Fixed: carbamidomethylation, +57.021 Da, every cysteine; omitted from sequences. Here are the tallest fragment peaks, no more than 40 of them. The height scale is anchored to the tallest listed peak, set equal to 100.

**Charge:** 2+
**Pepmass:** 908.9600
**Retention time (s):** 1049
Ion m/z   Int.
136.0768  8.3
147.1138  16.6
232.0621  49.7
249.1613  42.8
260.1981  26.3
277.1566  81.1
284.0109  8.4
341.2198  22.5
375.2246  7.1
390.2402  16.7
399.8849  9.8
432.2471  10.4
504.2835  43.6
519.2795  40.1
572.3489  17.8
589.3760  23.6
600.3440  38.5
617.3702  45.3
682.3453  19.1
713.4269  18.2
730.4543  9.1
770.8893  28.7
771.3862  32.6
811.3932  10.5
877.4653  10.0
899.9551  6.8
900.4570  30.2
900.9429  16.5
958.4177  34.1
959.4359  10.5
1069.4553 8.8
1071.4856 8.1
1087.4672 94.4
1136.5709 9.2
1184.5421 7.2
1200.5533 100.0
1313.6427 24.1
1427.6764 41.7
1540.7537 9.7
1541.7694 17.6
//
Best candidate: LYLNLLEM[Oxidation]EYSGDLK (99%)
Calculated monoisotopic mass: 1815.8965 Da | Cleavages seen: 13 of 14 | Organism: Homo sapiens | Neutral mass: 1815.905 Da
Labelled peaks: immonium Y at 136.0768; y(1) at 147.1138; a(2) at 249.1613; y(2) at 260.1981; b(2) at 277.1566; internal LNL at 341.2198; y(3) at 375.2246; b(3) at 390.2402; y(4) at 432.2471; b(4) at 504.2835; y(5) at 519.2795; a(5) at 589.3760; b(5)-17 at 600.3440; b(5) at 617.3702; y(6) at 682.3453; b(6)-17 at 713.4269; b(6) at 730.4543; y(13)^2 at 770.8893; y(13)^2 isotope at 771.3862; y(7) at 811.3932; p-18^2 at 899.9551; p-17^2 at 900.4570; y(8) at 958.4177; y(9)-18 at 1069.4553; y(9) at 1087.4672; y(10) at 1200.5533; y(11) at 1313.6427; y(12) at 1427.6764; y(13) at 1540.7537; y(13) isotope at 1541.7694

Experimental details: The sample analysed here came from Homo sapiens. Digestion of the proteins employed trypsin. Fragmented by HCD.